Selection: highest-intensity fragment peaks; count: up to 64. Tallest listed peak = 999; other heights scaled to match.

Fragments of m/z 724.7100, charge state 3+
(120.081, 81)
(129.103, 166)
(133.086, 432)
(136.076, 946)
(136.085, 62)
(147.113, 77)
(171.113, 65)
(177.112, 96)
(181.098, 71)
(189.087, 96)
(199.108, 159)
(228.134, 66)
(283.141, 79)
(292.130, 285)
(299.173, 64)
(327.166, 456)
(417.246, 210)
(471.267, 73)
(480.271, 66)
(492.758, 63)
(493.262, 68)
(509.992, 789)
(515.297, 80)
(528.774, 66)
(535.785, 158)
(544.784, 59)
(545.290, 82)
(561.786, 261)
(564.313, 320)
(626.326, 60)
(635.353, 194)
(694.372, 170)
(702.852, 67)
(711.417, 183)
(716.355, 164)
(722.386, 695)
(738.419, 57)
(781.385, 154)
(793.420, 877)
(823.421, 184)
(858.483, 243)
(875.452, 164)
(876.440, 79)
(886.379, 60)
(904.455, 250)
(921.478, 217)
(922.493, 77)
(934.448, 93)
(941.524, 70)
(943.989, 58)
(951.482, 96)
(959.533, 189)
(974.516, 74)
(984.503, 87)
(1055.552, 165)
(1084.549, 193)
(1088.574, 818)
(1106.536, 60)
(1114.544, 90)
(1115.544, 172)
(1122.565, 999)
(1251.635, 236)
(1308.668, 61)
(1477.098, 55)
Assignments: {"147.113": "y1 +K", "417.246": "y4 +GNV", "564.313": "y5 +F", "635.353": "y6 +A", "722.386": "y7 +S", "793.420": "y8 +A", "921.478": "y9 +Q", "1084.549": "y10 +Y", "189.087": "b2 +ST", "515.297": "b5 +VAR", "711.417": "b7 +PV", "858.483": "b8 +F", "959.533": "b9 +T", "480.271": "b9++", "1088.574": "b10 +E", "544.784": "b10++", "1251.635": "b11 +Y", "626.326": "b11++", "129.103": "y1-H2O", "904.455": "y9-NH3", "941.524": "b9-H2O", "471.267": "b9-H2O++", "535.785": "b10-H2O++", "171.113": "int(VA)", "292.130": "int(YQ)", "120.081": "imm F", "136.076": "imm Y"}
Top candidate: STVARPVFTEYQASAFGNVK
Certainty: confident, 99%
Elemental formula: C98H150N26O30; Calculated monoisotopic mass: 2171.1011 Da; Share of listed intensity explained: 53%; Bond coverage: 13 of 19; Precursor neutral mass: 2171.108 Da; Order not shown by the fragments: S1-T2, V3-R5, P6-V7, G17-V19

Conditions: Derived from Homo sapiens. These are HCD spectra.